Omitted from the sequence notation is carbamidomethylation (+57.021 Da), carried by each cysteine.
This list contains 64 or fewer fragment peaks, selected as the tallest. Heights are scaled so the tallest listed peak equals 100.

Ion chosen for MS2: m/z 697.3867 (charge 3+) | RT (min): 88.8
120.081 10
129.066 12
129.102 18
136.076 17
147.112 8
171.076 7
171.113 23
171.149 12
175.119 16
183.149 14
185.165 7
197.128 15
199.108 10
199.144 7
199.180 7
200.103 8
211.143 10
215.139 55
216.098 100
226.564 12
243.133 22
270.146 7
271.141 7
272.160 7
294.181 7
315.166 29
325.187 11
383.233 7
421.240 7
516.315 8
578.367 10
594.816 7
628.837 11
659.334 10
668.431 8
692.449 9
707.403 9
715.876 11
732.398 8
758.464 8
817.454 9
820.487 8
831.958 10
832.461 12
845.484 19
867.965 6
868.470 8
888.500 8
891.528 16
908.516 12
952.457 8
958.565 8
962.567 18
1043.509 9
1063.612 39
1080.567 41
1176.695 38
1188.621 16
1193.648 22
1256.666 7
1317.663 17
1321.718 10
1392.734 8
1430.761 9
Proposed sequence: TNVIGTDNVLTAAIEFGVKK (prob. 99%)
Mods: none | Monoisotopic mass: 2089.1419 Da | Precursor error: -1.7 ppm | Bond coverage: 11 of 19 | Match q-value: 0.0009 | Source protein: UDP-glucose 4-epimerase (Ferpe_0104, H9U9S3) | Neutral mass: 2089.138 Da
Fragment assignments:
216.098  b(2)
1063.612  y(10)
1176.695  y(11)
315.166  b(3)
129.102  y(1)-18
962.567  y(9)
891.528  y(8)
832.461  y(16)(2+) 13C
831.958  y(16)(2+)
578.367  y(5)
120.081  imm. F
707.403  y(6)
820.487  y(7)
147.112  y(1)
888.500  y(17)(2+)
272.160  internal IGT

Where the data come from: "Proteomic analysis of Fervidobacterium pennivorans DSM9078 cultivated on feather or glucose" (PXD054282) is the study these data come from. The material is from Fervidobacterium pennivorans DSM 9078. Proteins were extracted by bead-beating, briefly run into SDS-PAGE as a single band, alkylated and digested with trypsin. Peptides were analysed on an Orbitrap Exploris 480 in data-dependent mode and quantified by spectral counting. Experimental condition: strain: DSM 9078; genome: CP003260. Enzymatic digestion was performed using trypsin. Acquisition was done on Orbitrap Exploris 480.